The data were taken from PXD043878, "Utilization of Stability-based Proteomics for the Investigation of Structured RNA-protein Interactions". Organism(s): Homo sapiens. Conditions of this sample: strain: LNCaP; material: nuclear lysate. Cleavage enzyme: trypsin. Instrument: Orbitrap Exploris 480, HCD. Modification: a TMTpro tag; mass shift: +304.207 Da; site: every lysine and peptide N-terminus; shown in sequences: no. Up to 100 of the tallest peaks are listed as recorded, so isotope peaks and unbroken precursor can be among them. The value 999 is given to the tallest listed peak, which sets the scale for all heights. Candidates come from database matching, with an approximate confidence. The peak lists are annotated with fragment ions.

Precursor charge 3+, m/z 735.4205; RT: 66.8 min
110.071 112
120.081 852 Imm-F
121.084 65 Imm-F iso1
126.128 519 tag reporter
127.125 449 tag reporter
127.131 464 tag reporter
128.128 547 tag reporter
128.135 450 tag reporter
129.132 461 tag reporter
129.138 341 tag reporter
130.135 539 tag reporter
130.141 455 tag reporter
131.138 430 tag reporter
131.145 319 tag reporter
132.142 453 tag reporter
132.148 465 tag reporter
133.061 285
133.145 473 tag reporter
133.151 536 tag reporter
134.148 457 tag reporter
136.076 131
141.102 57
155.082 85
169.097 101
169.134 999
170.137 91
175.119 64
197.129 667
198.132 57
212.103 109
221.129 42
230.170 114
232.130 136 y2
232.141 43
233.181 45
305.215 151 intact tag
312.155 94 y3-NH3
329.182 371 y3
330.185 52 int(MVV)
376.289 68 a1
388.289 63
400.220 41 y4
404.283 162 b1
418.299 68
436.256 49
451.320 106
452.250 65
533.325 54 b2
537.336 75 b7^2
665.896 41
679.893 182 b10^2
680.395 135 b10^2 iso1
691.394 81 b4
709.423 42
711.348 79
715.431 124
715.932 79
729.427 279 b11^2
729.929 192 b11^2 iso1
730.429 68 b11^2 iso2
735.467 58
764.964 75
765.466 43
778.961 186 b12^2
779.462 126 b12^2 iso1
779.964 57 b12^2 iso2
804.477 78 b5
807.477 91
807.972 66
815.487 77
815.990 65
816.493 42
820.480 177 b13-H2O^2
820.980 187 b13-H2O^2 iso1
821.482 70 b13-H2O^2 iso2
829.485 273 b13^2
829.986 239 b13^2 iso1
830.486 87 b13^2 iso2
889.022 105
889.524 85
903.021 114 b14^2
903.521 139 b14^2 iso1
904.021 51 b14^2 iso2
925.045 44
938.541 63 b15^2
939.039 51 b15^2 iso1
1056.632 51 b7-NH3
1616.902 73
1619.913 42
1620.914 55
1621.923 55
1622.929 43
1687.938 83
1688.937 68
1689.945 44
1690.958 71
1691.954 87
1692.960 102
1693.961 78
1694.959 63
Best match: VETGILRPGMVVTFAPVN (firm)
PTMs: only the fixed ones | Molecular formula: C94[13C]7H167N23[15N]2O27S | Calculated monoisotopic mass: 2203.2360 Da | Matched intensity: 70% | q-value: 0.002 | Species: Homo sapiens | Peptide ends: one end was not made by the enzyme